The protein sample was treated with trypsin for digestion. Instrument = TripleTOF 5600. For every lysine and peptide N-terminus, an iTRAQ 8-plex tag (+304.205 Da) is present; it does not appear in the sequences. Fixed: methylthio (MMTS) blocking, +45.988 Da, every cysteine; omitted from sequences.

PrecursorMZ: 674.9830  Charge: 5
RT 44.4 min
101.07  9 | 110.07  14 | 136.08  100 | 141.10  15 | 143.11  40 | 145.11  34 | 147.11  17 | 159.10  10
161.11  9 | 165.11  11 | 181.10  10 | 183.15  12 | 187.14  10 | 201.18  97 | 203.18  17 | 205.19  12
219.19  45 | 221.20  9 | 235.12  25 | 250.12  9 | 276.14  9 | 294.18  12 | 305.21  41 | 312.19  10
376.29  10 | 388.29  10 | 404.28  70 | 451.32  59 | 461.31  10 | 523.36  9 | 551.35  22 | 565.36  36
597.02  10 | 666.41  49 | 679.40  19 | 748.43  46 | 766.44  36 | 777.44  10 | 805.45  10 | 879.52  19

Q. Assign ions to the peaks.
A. 136.08 Imm-Y; 404.28 b1; 451.32 y1; 666.41 y3; 748.43 b4-H2O; 305.21 tag ion; 766.44 b4; 565.36 y2; 551.35 b2; 879.52 b5; 679.40 b3; 110.07 Imm-H; 294.18 int PLT-H2O; 312.19 int PLT; 777.44 y4-NH3; 376.29 a1; 597.02 b10 3+; 805.45 b16 3+; 276.14 int FQ; 101.07 Imm-Q; 523.36 a2

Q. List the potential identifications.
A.
- VFQSLPHENKPLTLSNYQTNK, secure, 99%

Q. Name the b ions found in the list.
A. b1, b2, b3, b4, b5, b10 and b16.

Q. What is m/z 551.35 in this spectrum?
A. The identity of the m/z 551.35 peak is b2: the first 2 residues (VF), charge 1+.